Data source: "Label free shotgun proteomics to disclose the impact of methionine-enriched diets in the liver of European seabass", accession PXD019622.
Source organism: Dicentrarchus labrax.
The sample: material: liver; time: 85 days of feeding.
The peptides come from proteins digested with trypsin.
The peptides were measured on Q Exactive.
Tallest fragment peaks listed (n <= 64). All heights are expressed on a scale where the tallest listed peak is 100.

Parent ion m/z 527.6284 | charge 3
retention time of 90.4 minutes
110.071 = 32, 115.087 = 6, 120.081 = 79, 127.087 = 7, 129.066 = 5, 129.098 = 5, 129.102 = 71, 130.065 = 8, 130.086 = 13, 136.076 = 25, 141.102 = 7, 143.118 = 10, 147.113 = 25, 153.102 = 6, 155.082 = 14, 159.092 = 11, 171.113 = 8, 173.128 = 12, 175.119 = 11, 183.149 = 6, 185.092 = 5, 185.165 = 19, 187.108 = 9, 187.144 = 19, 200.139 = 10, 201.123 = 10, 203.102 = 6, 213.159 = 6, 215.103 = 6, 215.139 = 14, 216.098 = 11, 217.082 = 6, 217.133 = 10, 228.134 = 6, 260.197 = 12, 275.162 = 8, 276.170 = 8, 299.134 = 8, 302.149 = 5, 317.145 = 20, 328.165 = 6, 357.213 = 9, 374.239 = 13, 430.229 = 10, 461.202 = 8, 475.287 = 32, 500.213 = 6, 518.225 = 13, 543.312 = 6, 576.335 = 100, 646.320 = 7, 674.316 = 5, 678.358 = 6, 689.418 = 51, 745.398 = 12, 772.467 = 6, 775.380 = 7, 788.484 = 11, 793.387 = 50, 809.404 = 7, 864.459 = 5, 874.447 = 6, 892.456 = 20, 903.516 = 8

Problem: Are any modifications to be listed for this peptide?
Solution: No modification to report.

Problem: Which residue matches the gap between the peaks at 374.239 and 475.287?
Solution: The peaks are 101.048 apart, matching threonine (T) with residue mass 101.048.

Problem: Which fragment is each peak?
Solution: immonium F = 120.081 | int(GP-28) = 127.087 | y1-18 = 129.102 | y1-17 = 130.086 | y1 = 147.113 | int(GP) = 155.082 | int(TT-18) = 185.092 | int(VI-28) = 185.165 | int(DV-28) = 187.108 | int(IT-28) = 187.144 | int(NL-28) = 200.139 | int(TT) = 203.102 | int(VI) = 213.159 | int(DV) = 215.103 | int(IT) = 215.139 | int(TN) = 216.098 | int(TD) = 217.082 | int(NL) = 228.134 | y2 = 260.197 | b2 = 276.170 | int(TTN-18) = 299.134 | int(GPF) = 302.149 | int(TTN) = 317.145 | y3-17 = 357.213 | y3 = 374.239 | int(ITTN) = 430.229 | int(PFTD) = 461.202 | y4 = 475.287 | y5 = 576.335 | b6 = 678.358 | y6 = 689.418 | b7-18 = 775.380 | y7 = 788.484 | b7 = 793.387 | a8 = 864.459 | b8-18 = 874.447 | b8 = 892.456 | y8 = 903.516

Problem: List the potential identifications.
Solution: FKGPFTDVITTNLK (near certain, 99%)

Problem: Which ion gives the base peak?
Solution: You are looking at y5 at m/z 576.335, which corresponds to the last 5 residues (TTNLK), charge 1+.